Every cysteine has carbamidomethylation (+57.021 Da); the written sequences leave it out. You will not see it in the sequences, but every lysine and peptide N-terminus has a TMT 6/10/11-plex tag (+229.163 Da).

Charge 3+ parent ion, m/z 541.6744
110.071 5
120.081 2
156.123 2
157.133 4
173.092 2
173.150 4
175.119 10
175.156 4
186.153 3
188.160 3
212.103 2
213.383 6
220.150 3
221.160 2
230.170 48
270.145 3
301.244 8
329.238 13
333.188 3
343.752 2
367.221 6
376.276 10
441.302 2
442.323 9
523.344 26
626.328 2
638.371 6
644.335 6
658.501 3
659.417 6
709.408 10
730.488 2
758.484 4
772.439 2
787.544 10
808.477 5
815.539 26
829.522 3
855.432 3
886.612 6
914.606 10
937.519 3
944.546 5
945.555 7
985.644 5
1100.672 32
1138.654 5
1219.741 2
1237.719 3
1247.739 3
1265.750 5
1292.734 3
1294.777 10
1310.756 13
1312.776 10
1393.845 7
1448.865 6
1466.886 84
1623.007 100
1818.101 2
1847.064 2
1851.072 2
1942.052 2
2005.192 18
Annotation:
376.276 → y1 +K
523.344 → y2 +F
638.371 → y3 +D
709.408 → y4 +A
808.477 → y5 +V
937.519 → y6 +E
1294.777 → y7 +K
329.238 → b1 +V
343.752 → b2++ +K
815.539 → b3 +E
914.606 → b4 +V
985.644 → b5 +A
1100.672 → b6 +D
1247.739 → b7 +F
301.244 → a1
658.501 → a2
787.544 → a3
886.612 → a4
1219.741 → a7
1623.007 → precursor
120.081 → Imm-F
230.170 → cleaved tag
Proposed peptides:
1. VKEVADFK, probability 99%
Mods: only the fixed ones | Formula: C67[13C]12H130N13[15N]3O19 | Calculated monoisotopic mass: 1622.0012 Da | Mass error: +0.1 ppm | Cleavages seen: 7 of 7 | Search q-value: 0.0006 | Source protein: Filamin-C (FLNC, Q14315) | Residues: 491-498 | Taxon: Homo sapiens

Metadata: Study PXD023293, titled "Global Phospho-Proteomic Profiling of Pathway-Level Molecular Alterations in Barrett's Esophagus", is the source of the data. The sample was taken from Homo sapiens. Recorded for this sample: material: esophageal biopsy; multiplexed: Barrett's esophagus, paired adjacent normal and non-Barrett's control biopsies. Digestion enzyme: trypsin. The instrument used was Q Exactive HF-X. The peak lists were processed by MaxQuant, which moves fragments of known charge to their 1+ m/z.